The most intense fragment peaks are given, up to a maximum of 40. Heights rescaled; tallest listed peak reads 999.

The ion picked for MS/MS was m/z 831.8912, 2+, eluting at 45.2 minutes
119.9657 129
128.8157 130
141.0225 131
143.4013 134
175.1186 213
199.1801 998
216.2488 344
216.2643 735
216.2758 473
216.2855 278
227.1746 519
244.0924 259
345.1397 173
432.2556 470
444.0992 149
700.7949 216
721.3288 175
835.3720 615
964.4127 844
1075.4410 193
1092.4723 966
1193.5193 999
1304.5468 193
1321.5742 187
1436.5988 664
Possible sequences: {"LIDQTQENC(+57.02)EGTVR": "very high"}
Mods: carbamidomethylation on C9
Precursor error: -0.0 ppm
Matched intensity: 73%
Bonds covered: 9 of 13
Observed mass: 1661.768 Da
Residues whose order the peaks leave open: C9-E10, G11-V13
Fragment annotation: 175.12 is y1, 432.26 is y4, 721.33 is y6, 835.37 is y7, 964.41 is y8, 1092.47 is y9, 1193.52 is y10, 1321.57 is y11, 1436.60 is y12, 227.17 is b2, 1075.44 is y9-NH3, 1304.55 is y11-NH3, 199.18 is a2, 244.09 is DQ internal, 345.14 is DQT internal

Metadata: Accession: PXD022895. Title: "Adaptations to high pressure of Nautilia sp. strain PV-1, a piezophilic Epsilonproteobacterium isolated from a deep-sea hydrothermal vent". The biological material was derived from Nautilia sp. PV-1. Recorded for this sample: strain: PV-1; material: cells; genome: NZ_CP026530. The digestion used trypsin. The instrument was Q Exactive HF.